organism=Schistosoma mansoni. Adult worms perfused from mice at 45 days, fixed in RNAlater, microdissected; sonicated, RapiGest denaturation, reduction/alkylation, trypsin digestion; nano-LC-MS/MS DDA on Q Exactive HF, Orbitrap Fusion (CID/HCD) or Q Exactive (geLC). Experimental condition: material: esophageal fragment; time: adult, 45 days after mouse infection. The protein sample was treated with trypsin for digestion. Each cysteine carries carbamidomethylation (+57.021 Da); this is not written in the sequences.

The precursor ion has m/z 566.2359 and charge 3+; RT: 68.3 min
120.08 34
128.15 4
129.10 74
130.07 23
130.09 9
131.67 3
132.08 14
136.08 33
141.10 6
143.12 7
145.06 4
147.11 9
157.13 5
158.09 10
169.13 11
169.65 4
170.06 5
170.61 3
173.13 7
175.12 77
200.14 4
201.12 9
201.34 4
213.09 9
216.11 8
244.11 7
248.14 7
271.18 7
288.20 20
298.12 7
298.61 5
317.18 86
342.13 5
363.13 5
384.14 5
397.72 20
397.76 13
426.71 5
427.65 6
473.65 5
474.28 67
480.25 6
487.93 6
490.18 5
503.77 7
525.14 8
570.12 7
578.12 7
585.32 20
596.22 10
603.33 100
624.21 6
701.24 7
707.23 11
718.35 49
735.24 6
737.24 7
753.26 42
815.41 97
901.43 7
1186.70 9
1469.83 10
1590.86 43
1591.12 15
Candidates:
* DGWQVEEPDEWLR and a calcium ion in place of two protons (+37.947 Da), position not fixed by the fragments (90%)
Source protein: Alpha-1,4 glucan phosphorylase (A0A3Q0KNL7) | Taxon: Schistosoma mansoni
Assigned peaks: [(158.09, "y1-NH3"), (175.12, "y1"), (213.09, "internal PD"), (216.11, "internal GW-CO"), (244.11, "internal GW"), (271.18, "y2-NH3"), (288.20, "y2"), (342.13, "internal EPD"), (474.28, "y3"), (525.14, "b4"), (585.32, "y4-H2O"), (596.22, "a5"), (603.33, "y4"), (624.21, "b5"), (718.35, "y5"), (735.24, "b6-H2O"), (753.26, "b6"), (815.41, "y6")]